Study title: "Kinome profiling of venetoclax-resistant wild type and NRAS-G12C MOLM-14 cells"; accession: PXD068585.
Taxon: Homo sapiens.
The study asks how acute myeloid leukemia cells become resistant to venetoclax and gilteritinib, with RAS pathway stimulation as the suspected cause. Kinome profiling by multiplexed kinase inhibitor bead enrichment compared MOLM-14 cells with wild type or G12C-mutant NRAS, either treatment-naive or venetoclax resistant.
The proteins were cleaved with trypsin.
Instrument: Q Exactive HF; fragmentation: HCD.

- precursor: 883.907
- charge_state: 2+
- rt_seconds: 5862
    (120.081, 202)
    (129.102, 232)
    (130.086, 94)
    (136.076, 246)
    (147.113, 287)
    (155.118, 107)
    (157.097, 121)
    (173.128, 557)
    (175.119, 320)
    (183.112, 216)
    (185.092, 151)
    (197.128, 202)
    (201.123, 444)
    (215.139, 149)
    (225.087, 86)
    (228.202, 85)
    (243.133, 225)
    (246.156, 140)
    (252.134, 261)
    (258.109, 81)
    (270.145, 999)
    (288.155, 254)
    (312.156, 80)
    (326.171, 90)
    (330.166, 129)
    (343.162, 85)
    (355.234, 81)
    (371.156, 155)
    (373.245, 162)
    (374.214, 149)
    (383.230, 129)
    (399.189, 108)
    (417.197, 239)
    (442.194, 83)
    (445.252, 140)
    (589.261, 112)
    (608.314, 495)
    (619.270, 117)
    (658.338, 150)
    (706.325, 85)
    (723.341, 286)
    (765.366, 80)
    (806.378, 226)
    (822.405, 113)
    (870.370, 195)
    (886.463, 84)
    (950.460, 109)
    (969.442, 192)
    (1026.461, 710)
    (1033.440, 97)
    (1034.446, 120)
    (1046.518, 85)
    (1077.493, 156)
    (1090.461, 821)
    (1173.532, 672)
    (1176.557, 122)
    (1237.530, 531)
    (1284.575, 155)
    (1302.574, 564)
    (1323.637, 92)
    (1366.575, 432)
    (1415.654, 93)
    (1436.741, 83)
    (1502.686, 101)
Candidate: ISSIEFGYM(ox)DYAQAR (prob. 0.99)
Mods: oxidation on M9 | Chemical formula: C78H115N19O26S | Calculated mass: 1765.7981 Da | Intensity explained: 72% | From protein: Choline kinase alpha (CHKA, P35790) | Location: 430-444 | Species: Homo sapiens | Measured neutral mass: 1765.799 Da | Order taken from the database: I1-S2
Ion assignments: 120.081 (imm F), 136.076 (imm Y), 173.128 (a2), 175.119 (y1), 183.112 (b2-H2O), 201.123 (b2), 215.139 (internal IE-CO), 243.133 (internal IE), 246.156 (y2), 270.145 (b3-H2O), 288.155 (b3), 312.156 (internal SIE-H2O), 330.166 (internal SIE), 374.214 (y3), 383.230 (b4-H2O), 417.197 (internal SSIE), 445.252 (y4), 608.314 (y5), 619.270 (y10 2+), 723.341 (y6), 806.378 (y7-CH4SO), 870.370 (y7), 969.442 (y8-CH4SO), 1026.461 (b9-H2O), 1033.440 (y8), 1034.446 (y8 isotope), 1090.461 (y9), 1173.532 (y10-CH4SO), 1237.530 (y10), 1302.574 (y11-CH4SO), 1366.575 (y11), 1415.654 (y12-CH4SO), 1502.686 (y13-CH4SO)